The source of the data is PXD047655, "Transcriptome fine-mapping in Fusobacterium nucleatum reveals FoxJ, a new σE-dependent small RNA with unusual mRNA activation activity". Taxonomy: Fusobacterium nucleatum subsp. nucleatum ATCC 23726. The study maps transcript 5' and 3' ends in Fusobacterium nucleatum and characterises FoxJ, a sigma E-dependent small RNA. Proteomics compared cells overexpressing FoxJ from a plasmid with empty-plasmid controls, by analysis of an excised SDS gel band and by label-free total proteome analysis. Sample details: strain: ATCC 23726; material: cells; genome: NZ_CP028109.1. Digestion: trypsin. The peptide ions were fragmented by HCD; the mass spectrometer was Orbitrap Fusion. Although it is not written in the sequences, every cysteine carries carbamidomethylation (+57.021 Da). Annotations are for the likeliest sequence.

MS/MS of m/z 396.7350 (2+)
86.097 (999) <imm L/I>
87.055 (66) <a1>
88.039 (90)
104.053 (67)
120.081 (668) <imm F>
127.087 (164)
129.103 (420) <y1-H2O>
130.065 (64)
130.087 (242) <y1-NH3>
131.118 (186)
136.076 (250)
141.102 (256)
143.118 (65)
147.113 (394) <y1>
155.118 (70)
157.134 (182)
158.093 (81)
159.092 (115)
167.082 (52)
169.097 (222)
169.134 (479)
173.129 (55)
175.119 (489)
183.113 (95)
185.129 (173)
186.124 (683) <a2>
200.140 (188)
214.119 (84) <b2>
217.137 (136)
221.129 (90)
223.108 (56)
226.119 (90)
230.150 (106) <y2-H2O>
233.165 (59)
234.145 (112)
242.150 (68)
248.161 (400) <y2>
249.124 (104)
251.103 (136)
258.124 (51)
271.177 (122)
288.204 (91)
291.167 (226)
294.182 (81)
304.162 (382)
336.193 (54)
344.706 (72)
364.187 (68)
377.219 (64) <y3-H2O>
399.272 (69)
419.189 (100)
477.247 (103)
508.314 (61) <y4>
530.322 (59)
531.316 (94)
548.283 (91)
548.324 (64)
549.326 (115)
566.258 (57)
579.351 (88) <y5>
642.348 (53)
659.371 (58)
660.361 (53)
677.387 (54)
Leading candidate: NVAIFTK (prob. 90%)
Mods: none
Theoretical neutral mass: 791.4541 Da
Precursor mass error: +1.6 ppm
Intensity explained: 40%
Backbone bonds with an ion: 4 of 6
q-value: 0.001
From protein: Purine nucleoside phosphorylase (HMPREF0397_0450, D5RB65)
Location: 91-97
Protein's organism: Fusobacterium nucleatum
Precursor neutral mass: 791.455 Da
Residues whose order the peaks leave open: N1-V2, I4-F5